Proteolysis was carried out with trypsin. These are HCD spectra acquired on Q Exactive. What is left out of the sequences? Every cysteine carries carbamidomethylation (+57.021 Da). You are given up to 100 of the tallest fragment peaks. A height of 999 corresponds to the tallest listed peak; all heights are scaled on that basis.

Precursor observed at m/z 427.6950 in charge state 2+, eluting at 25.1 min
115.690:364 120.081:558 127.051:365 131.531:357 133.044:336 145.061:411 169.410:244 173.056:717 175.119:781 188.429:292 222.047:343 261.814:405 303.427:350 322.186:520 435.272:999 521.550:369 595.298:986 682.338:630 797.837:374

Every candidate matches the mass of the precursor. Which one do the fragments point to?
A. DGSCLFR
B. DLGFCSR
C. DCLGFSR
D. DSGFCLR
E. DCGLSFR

The answer is A. Counting the matched b and y ions gives 6 for A, 1 for B, 1 for C, 2 for D and 2 for E.

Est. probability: 99%
Peaks accounted for:
120.081 Imm-F
133.044 Imm-C(cam)
145.061 a2
173.056 b2
175.119 y1
322.186 y2
435.272 y3
595.298 y4
682.338 y5